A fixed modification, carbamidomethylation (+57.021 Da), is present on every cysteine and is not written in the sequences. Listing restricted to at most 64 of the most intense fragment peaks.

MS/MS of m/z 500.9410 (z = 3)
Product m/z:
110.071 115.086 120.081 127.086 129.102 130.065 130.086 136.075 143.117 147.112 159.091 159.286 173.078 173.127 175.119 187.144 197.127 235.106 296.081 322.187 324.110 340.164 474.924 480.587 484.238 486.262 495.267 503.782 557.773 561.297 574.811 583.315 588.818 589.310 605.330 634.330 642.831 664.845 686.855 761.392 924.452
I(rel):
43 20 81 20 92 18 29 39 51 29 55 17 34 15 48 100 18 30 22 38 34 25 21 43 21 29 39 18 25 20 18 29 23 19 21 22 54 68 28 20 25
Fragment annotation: y(1) at 175.119, imm(Y) at 136.075, precursor-NH3+++ at 495.267, y(12)++ at 686.855, b(10)++ at 557.773, y(11)++ at 605.330
Shortlist: {"KYDAIITLGTVIR and a calcium ion in place of two protons (+37.947 Da), position not fixed by the fragments": "35%", "other": "65%"}
Neutral mass: 1499.801 Da

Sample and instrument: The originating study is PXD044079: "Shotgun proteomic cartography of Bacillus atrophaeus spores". The sample was taken from Bacillus atrophaeus ATCC 9372. Conditions of this sample: strain: ATCC 9372; material: spores; extract: SDS-PAGE single band, trypsin digest. Protein digestion was performed with trypsin. The instrument in this experiment was Q Exactive HF.